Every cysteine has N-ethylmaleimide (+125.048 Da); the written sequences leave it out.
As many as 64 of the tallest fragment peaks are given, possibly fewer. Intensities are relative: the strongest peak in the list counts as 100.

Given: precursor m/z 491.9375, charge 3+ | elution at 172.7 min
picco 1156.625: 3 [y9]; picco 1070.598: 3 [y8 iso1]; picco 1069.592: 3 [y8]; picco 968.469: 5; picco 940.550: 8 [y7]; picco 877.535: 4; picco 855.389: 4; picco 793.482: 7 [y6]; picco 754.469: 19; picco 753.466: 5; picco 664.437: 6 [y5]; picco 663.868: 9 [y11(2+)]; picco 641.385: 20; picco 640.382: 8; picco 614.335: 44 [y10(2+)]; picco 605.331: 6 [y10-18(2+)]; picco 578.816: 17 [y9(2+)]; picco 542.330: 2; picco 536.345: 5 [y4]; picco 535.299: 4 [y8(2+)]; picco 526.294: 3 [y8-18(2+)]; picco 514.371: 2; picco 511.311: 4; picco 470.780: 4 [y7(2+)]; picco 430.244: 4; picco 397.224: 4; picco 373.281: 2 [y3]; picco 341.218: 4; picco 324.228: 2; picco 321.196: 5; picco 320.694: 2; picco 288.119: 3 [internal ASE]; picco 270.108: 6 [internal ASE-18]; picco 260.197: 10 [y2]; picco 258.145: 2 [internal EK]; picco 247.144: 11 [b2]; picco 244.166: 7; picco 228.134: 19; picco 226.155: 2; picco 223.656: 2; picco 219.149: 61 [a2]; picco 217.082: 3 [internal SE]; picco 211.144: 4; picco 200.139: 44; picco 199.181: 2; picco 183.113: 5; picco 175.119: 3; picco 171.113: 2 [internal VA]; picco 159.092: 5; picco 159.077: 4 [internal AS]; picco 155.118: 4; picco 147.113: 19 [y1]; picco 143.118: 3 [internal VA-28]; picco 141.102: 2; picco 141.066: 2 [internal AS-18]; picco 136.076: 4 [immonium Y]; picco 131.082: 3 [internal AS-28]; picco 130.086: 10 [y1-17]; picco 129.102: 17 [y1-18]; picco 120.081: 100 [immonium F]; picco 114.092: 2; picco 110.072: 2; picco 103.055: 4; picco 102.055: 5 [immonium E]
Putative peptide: FVASEFEKYILK, probability 99%
Modified residues: none; Elemental formula: C72H108N14O19; Share of listed intensity explained: 66%; Cleavages seen: 11 of 11; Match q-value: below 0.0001; Protein: SD03870p (Dmel\CG10376, Q9VJ61); Protein positions: 117-128; Observed mass: 1472.791 Da
Probable co-eluting peptide: NILPLWPK, 2+, precursor 490.80. Ions: b2 (228.13), y2 (244.17), b3 (341.22), y3 (430.24), y5 (640.38), y6 (753.47)

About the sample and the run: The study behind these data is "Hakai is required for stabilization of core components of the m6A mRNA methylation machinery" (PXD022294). Organism: Drosophila melanogaster. Sample details: strain: S2R+; material: cells; genotype: control knockdown (lacZ dsRNA). Proteolysis: trypsin. Spectra from Q Exactive Plus, fragmentation method HCD.